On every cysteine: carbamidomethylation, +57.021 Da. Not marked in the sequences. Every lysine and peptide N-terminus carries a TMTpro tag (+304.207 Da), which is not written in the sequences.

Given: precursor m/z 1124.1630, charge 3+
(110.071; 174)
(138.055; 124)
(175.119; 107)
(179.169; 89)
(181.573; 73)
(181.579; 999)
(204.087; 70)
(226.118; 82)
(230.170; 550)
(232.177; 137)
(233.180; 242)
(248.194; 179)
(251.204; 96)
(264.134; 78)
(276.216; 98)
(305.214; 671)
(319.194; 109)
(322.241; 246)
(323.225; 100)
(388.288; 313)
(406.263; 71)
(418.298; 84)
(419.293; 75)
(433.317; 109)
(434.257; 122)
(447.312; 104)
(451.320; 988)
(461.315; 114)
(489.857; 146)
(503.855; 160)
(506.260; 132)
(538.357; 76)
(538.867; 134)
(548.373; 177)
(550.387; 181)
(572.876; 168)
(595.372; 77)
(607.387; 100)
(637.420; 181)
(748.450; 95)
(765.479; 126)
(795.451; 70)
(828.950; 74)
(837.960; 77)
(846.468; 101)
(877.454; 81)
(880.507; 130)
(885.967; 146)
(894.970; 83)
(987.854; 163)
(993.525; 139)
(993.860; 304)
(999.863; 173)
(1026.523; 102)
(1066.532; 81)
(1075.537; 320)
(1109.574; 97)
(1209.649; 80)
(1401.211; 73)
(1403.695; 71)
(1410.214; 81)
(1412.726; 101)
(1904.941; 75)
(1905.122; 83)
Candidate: RKLS[Phospho]S[Phospho]S[Phospho]S[Phospho]EEDDVNDDQSVK, 95%
PTMs: phosphorylation on S4, phosphorylation on S5, phosphorylation on S6 and phosphorylation on S7; Molecular formula: C108[13C]21H219N29[15N]6O60P4; Theoretical neutral mass: 3369.4639 Da; Precursor mass error: +1.0 ppm; Bond coverage: 9 of 18; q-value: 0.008; Organism: Mus musculus; Precursor neutral mass: 3369.467 Da; Residues whose order the peaks leave open: S4-V12, N13-D14
Assigned peaks: 451.320 y1, 550.387 y2, 637.420 y3, 765.479 y4, 880.507 y5, 1109.574 y7, 461.315 b1, 447.312 b2(2+), 503.855 b3(2+), 748.450 y4-NH3, 433.317 a1, 305.214 tag ion

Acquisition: Sample source (organism): Mus musculus. Peptides were produced with trypsin as the protease. Data were collected with HCD fragmentation on Orbitrap Eclipse.